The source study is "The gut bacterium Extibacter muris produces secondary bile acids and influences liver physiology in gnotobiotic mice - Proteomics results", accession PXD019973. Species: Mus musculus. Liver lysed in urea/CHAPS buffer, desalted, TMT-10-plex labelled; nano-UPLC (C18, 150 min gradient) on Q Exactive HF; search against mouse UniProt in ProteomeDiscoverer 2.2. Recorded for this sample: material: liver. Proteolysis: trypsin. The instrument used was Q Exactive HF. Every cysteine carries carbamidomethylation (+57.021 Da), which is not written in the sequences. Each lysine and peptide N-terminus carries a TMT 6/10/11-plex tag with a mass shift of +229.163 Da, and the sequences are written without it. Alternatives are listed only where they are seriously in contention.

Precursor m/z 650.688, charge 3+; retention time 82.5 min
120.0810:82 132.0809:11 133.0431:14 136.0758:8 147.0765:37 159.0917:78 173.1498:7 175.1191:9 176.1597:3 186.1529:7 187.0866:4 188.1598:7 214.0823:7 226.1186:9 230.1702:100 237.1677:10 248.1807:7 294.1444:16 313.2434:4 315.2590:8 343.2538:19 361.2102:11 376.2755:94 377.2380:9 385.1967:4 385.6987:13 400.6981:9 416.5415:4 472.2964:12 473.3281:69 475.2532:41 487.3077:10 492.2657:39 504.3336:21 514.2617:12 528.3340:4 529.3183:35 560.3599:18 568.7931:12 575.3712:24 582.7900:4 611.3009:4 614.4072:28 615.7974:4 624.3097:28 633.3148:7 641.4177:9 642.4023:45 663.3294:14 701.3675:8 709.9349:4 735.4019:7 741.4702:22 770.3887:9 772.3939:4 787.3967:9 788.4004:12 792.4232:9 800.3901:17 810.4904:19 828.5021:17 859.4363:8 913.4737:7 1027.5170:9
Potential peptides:
#1 LQ(deam)GIVSWGSGCAQK, 99%
Formula: C80[13C]8H142N20[15N]2O25S | Bond coverage: 11 of 13 | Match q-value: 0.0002 | Protein match: Serine protease 1 (PRSS1, P00760) | Position in protein: 210-223 | Taxon: Bos taurus
Peak identities: y1 +K 376.2755; y2 +Q 504.3336; y3 +A 575.3712; y4 +C 735.4019; y5 +G 792.4232; b1 +L 343.2538; b2 +Q(deam) 472.2964; b3 +G 529.3183; b4 +I 642.4023; b5 +V 741.4702; b6 +S 828.5021; y2-NH3 487.3077; b6-H2O 810.4904; a1 315.2590; a4 614.4072; imm. C(cam) 133.0431; imm. W 159.0917; whole tag 230.1702